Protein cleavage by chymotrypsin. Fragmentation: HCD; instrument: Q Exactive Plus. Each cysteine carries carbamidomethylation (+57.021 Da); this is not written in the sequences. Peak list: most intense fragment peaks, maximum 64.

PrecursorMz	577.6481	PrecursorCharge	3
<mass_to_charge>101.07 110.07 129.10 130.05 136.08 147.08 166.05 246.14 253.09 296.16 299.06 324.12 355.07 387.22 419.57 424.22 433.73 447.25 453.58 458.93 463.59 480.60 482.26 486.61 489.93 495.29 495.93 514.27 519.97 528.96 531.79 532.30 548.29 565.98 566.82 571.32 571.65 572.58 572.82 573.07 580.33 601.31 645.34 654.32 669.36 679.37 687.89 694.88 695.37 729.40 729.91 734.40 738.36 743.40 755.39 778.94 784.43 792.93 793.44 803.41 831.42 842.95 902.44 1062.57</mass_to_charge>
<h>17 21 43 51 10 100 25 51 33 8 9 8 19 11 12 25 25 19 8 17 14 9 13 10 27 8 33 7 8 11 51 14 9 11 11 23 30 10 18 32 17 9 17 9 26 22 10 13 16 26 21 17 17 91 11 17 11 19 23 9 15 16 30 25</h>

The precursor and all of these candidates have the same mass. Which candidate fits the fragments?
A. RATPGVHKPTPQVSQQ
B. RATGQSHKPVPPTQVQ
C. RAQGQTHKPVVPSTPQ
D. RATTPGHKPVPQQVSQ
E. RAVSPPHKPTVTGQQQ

Which one? B, RATGQSHKPVPPTQVQ. The matched b and y ions number 2 for A, 14 for B, 2 for C, 2 for D and 2 for E.

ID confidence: 99%
Assignments:
- 147.08: y1
- 246.14: y2
- 669.36: y6
- 514.27: b5
- 601.31: b6
- 738.36: b7
- 433.73: b8++
- 482.26: b9++
- 1062.57: b10
- 531.79: b10++
- 580.33: b11++
- 679.37: b13++
- 743.40: b14++
- 792.93: b15++
- 130.05: y1-NH3
- 571.32: b11-H2O++
- 734.40: b14-H2O++
- 784.43: b15-NH3++
- 571.65: precursor-H2O+++
- 296.16: internal-PPT
- 424.22: internal-PPTQ
- 101.07: immonium Q
- 110.07: immonium H
- 793.44: b15++ M+1